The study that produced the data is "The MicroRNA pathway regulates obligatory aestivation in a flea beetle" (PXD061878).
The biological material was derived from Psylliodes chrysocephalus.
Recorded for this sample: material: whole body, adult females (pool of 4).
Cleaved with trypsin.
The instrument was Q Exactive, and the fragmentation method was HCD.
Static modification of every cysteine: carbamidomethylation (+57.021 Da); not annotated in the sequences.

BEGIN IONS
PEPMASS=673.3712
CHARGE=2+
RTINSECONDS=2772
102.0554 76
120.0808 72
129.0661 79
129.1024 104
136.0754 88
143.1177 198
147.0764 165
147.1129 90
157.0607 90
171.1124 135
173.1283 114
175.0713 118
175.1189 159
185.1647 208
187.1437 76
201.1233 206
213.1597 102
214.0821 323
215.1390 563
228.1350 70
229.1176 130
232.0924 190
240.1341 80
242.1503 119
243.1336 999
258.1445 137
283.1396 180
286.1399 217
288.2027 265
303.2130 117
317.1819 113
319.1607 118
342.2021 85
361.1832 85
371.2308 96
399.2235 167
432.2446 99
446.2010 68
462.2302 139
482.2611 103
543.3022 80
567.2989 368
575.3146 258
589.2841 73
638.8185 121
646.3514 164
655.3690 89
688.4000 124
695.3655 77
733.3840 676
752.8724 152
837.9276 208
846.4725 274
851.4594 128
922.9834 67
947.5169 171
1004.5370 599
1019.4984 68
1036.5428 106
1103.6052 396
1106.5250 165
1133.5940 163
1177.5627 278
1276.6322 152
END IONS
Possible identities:
- LEVGTISAITGER (99%)
Bond coverage: 10 of 12 | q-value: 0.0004 | Protein: Prolyl endopeptidase (PSYICH_LOCUS4274, A0A9P0CJ77) | Precursor neutral mass: 1344.728 Da
Peaks accounted for: y1 at 175.1189, y3 at 361.1832, y4 at 462.2302, y5 at 575.3146, y6 at 646.3514, y7 at 733.3840, y8 at 846.4725, y9 at 947.5169, y10 at 1004.5370, y11 at 1103.6052, b2 at 243.1336, b3 at 342.2021, b4 at 399.2235, y11-H2O^2+ at 543.3022, b5-H2O at 482.2611, a2 at 215.1390, a4 at 371.2308, int. IS-CO at 173.1283, int. IS at 201.1233, int. EV at 229.1176, int. VGT-H2O at 240.1341, int. VGT at 258.1445, int. EVG at 286.1399, imm. E at 102.0554